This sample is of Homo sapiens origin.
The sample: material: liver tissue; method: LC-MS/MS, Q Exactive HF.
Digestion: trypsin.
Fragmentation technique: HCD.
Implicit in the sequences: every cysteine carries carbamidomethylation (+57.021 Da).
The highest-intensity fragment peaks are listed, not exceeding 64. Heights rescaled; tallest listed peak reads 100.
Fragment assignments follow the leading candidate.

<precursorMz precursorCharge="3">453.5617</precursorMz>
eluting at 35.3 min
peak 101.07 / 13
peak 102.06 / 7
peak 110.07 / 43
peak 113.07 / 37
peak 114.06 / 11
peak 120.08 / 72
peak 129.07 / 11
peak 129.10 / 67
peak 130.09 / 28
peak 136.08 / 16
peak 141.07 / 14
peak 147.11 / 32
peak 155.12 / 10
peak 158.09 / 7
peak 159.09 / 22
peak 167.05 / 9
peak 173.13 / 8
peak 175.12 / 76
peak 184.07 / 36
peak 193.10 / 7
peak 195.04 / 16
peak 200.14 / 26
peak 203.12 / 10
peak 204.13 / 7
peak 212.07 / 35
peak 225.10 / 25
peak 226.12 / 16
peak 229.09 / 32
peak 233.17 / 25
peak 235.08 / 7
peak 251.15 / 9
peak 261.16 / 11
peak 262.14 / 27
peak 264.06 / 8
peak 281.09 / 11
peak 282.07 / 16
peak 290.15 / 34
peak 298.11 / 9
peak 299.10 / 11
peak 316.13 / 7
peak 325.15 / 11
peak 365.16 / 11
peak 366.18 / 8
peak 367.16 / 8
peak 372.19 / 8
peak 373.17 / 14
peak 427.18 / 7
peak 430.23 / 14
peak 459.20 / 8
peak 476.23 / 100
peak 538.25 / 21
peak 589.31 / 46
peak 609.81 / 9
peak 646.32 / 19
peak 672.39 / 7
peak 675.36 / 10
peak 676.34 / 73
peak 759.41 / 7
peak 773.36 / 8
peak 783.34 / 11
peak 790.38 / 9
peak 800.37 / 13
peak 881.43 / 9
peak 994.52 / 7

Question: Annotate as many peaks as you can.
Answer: 120.08 (immonium F) | 129.10 (y1-H2O) | 110.07 (immonium H) | 113.07 (a1) | 290.15 (b5++) | 147.11 (y1) | 130.09 (y1-NH3) | 262.14 (y2) | 538.25 (y4) | 141.07 (b1) | 373.17 (y3-H2O) | 365.16 (b3) | 881.43 (y7) | 609.81 (y10++) | 102.06 (immonium E) | 994.52 (y8)

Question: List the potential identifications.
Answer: (carb)-PSHLTNKFEDK [0.99]

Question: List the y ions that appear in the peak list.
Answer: y1, y2, y4, y7, y8 and y10.